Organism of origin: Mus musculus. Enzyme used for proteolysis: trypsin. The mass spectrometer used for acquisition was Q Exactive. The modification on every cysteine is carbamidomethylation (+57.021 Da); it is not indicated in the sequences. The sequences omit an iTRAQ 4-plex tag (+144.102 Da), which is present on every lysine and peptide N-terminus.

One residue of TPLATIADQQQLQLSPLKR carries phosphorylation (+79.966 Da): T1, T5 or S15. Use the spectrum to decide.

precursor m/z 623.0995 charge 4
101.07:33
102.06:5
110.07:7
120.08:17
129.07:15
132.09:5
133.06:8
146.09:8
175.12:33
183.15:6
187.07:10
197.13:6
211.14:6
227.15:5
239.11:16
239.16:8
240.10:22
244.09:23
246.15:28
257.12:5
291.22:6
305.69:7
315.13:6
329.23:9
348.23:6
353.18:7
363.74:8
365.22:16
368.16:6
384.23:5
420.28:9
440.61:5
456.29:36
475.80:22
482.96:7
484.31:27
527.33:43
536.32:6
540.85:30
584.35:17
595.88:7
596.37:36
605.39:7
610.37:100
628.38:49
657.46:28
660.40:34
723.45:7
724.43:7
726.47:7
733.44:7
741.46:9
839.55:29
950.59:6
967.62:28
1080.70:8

The fragment evidence, b5 at 628.38 and b6 at 741.46, agrees with S15 but not with T5. ion(s): b3 at 456.29, b4 at 527.33 and b5 at 628.38 | fits: S15 | does not fit: T1. site: S15 | peptide: TPLATIADQQQLQLS[Phospho]PLKR.

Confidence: 99%
Peaks accounted for: 175.12 -> y1 +R, 657.46 -> y4 +PLK, 329.23 -> y4^2+, 246.15 -> b1 +T, 456.29 -> b3 +PL, 527.33 -> b4 +A, 628.38 -> b5 +T, 741.46 -> b6 +I, 726.47 -> y5-H3PO4, 363.74 -> y5-H3PO4^2+, 839.55 -> y6-H3PO4, 420.28 -> y6-H3PO4^2+, 967.62 -> y7-H3PO4, 484.31 -> y7-H3PO4^2+, 1080.70 -> y8-H3PO4, 540.85 -> y8-H3PO4^2+, 610.37 -> b5-H2O, 723.45 -> b6-H2O, 183.15 -> PL-CO internal, 187.07 -> AD internal, 211.14 -> PL internal, 244.09 -> DQ internal, 257.12 -> QQ internal, 315.13 -> ADQ internal, 101.07 -> imm. Q